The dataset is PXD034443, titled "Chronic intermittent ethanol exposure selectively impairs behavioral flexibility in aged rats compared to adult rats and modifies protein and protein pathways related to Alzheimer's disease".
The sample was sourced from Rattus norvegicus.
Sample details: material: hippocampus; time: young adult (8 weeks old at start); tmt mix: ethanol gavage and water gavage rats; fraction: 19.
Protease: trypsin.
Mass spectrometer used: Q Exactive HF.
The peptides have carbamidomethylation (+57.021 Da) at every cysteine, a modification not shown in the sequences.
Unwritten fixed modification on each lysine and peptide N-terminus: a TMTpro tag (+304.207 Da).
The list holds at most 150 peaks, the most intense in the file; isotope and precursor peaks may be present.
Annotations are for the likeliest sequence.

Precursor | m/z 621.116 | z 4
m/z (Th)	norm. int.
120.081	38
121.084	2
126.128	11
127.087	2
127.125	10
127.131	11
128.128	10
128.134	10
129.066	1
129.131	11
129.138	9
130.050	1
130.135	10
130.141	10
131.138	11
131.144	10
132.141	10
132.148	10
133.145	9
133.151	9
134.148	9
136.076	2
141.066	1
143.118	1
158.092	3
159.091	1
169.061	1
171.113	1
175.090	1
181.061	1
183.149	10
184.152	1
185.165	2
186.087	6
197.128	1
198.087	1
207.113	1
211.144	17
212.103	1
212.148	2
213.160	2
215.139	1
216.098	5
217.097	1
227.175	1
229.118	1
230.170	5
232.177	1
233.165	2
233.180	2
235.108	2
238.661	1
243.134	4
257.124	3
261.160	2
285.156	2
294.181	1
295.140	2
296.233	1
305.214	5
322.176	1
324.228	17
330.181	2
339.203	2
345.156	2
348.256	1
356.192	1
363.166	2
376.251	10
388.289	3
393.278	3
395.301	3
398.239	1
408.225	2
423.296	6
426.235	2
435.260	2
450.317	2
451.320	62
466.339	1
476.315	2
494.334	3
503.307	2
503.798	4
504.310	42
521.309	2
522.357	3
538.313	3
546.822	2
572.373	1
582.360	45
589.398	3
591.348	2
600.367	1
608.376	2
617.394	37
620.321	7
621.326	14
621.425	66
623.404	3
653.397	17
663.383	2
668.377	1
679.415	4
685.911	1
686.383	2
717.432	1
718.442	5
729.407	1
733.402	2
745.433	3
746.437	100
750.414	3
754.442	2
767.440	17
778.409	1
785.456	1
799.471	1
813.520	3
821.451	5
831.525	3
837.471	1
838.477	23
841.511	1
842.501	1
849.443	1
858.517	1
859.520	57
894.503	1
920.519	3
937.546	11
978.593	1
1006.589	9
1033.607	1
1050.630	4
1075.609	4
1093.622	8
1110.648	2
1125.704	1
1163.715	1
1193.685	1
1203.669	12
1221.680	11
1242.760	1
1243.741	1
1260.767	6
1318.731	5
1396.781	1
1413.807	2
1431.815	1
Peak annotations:
F immonium	120.081
F immonium 13C	121.084
reporter	126.128
reporter	127.125
reporter	127.131
reporter	128.128
reporter	128.134
reporter	129.131
reporter	129.138
reporter	130.135
reporter	130.141
reporter	131.138
reporter	131.144
reporter	132.141
reporter	132.148
reporter	133.145
reporter	133.151
reporter	134.148
int VA-CO	143.118
int AN-CO	158.092
int VA	171.113
int PL-CO	183.149
int PL-CO 13C	184.152
int LV-CO	185.165
int AN	186.087
int SQ-H2O	198.087
int FS-CO	207.113
int PL	211.144
int PL 13C	212.148
int LV	213.160
int LE-CO	215.139
int SQ	216.098
int FS-H2O	217.097
int LL	227.175
int LF-CO	233.165
int FS	235.108
int LE	243.134
int ANA	257.124
int LF	261.160
int VAN	285.156
intact tag	305.214
int PLL	324.228
int QPL	339.203
int FSQ-H2O	345.156
a1+	348.256
int VANA	356.192
int FSQ	363.166
b1+	376.251
int LVAN	398.239
int PLLV	423.296
int SQPL	426.235
y1+	451.320
a2+	476.315
int PLLVA	494.334
b2+	504.310
y2+	582.360
a3+	589.398
b3-NH3+	600.367
int PLLVAN	608.376
b3+	617.394
y3+	653.397
a4+	718.442
b4-NH3+	729.407
b4+	746.437
y4-NH3+	750.414
y4+	767.440
y5-NH3+	821.451
a5+	831.525
y5+	838.477
b5-H2O+	841.511
b5-NH3+	842.501
b5+	859.520
y6-NH3+	920.519
y6+	937.546
a6+	978.593
b6+	1006.589
y7-NH3+	1033.607
y7+	1050.630
b7-H2O+	1075.609
b7+	1093.622
y8+	1163.715
a8+	1193.685
b8-H2O+	1203.669
b8+	1221.680
y9-NH3+	1243.741
y9+	1260.767
b9+	1318.731
b10-H2O+	1413.807
b10+	1431.815
Proposed peptides:
* AQLELFSQPLLVANAMK | 99%
Formula: C101[13C]14H191N23[15N]4O30S | Cleavages seen: 16 of 16 | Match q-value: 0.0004 | Protein's organism: Rattus norvegicus | Observed mass: 2480.435 Da